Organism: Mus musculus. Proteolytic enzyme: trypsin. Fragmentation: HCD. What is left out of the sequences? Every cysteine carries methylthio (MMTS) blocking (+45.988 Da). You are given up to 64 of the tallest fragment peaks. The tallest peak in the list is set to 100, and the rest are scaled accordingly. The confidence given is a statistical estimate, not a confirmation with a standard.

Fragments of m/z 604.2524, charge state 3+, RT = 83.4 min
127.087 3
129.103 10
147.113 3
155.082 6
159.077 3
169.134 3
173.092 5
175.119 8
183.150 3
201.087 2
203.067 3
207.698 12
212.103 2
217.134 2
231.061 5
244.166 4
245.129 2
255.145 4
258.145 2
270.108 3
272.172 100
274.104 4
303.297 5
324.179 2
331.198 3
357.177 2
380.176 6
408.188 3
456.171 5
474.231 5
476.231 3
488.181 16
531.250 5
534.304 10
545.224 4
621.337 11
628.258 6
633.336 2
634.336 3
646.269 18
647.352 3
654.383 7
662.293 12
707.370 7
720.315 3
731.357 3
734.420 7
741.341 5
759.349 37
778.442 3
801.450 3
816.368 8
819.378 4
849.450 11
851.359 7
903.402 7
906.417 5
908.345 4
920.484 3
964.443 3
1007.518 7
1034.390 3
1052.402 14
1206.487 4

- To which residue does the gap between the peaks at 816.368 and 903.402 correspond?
  The residue matching the gap of 87.034 is serine (S), residue mass 87.032.

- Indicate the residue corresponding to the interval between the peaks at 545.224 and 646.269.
  Observed 101.045, residue mass 101.048, matched to threonine (T).

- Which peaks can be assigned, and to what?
  175.119 -> y1, 272.172 -> y2, 474.231 -> y4, 662.293 -> y6, 816.368 -> y8, 903.402 -> y9, 258.145 -> b2, 545.224 -> b5, 646.269 -> b6, 759.349 -> b7, 380.176 -> b7(2+), 908.345 -> b8, 1052.402 -> b10, 1206.487 -> b12, 255.145 -> y2-17, 628.258 -> b6-18, 741.341 -> b7-18, 1034.390 -> b10-18, 731.357 -> a7, 127.087 -> internal GP-28, 155.082 -> internal GP, 203.067 -> internal SD, 212.103 -> internal GPG, 274.104 -> internal GDT, 488.181 -> internal PGMSD

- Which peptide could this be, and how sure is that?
  KEDGDTICSGPGMSDPR
Reliability: 99%
Not ruled out: none

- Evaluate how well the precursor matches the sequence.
  By calculation the m/z is 604.2517, which means an error of +1.2 ppm.

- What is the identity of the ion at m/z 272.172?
  What appears at m/z 272.172 is y2, namely the last 2 residues (PR), charge 1+.

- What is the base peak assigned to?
  m/z 272.172: y2, the last 2 residues (PR), charge 1+.